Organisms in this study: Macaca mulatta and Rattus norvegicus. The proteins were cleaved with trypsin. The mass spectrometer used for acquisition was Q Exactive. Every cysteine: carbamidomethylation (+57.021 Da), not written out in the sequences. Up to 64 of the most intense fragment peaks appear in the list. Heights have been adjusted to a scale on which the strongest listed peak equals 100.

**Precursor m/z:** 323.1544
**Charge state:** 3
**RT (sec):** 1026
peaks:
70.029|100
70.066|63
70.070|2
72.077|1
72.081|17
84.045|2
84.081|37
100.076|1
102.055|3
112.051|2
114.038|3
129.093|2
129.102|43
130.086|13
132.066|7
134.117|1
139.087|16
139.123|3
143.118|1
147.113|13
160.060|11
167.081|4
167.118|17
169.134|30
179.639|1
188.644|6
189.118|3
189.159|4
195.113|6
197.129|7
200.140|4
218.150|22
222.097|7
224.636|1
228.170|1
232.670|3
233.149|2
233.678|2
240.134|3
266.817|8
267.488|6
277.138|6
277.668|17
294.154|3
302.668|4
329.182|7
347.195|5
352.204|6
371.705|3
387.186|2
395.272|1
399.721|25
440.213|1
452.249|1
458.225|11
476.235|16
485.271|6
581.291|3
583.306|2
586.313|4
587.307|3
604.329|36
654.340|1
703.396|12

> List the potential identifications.
S[+79.9663]PVKEEAK
Estimated confidence: 99%
Close rivals: n/a

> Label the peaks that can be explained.
70.066 [imm(P)]; 129.102 [y1-H2O]; 84.081 [imm(K-NH3)]; 604.329 [y5]; 218.150 [y2]; 72.081 [imm(V)]; 476.235 [y4]; 147.113 [y1]; 130.086 [y1-NH3]; 703.396 [y6]; 458.225 [y4-H2O]; 329.182 [y3-H2O]; 352.204 [y6 2+]; 267.488 [y7 3+]; 347.195 [y3]; 586.313 [y5-H2O]; 302.668 [y5 2+]; 167.081 [b2-H3PO4]; 200.140 [y2-H2O]; 102.055 [imm(E)]; 587.307 [y5-NH3]; 294.154 [y5-NH3 2+]; 387.186 [KEE internal]; 583.306 [PVKEE internal]; 84.045 [imm(E-H2O)]; 654.340 [PVKEEA internal]